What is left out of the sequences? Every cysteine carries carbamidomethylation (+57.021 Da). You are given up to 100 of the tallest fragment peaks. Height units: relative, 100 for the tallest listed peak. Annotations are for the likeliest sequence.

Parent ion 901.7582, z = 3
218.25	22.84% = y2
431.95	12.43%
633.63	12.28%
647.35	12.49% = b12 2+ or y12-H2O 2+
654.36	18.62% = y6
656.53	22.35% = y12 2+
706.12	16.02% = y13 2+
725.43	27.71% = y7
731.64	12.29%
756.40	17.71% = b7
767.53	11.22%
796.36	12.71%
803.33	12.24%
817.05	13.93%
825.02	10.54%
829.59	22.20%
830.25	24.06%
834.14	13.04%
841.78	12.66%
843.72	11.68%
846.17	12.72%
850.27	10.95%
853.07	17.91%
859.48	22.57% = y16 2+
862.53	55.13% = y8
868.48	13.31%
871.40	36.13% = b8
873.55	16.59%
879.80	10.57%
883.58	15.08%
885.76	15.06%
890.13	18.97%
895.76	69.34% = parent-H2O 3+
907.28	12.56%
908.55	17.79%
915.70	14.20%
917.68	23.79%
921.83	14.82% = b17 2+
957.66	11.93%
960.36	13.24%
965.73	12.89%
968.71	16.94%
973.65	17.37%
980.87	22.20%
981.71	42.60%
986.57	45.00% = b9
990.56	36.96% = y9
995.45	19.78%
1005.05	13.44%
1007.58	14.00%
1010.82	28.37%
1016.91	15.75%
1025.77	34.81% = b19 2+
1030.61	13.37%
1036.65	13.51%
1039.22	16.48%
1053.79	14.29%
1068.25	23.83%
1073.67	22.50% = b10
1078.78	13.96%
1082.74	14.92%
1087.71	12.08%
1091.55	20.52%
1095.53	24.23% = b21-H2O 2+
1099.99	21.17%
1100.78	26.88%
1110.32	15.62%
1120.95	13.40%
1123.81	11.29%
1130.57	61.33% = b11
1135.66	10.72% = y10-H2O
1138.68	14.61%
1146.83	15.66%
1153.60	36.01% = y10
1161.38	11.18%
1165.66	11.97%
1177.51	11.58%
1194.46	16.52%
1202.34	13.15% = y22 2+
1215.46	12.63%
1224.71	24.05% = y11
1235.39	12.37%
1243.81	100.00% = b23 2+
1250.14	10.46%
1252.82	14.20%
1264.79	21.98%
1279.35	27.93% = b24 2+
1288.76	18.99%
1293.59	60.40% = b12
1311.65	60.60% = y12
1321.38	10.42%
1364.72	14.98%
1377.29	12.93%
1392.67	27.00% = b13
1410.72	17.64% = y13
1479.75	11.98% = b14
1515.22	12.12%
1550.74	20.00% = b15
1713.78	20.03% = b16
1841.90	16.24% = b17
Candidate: SGRENIVDDSGYVSAYKHAGTYDAK (99%)
Calculated mass: 2702.2572 Da | Matched intensity: 49% | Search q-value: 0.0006 | Protein match: Tubulin polymerization-promoting protein family member 3 (TPPP3, A0ABM5ETQ8) | Measured neutral mass: 2702.253 Da

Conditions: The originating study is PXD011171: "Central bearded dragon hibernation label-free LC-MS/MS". Source organism: Pogona vitticeps. Digestion: trypsin. Recorded on Orbitrap Fusion Lumos. Low-resolution MS/MS; allow 0.5 m/z on fragment masses.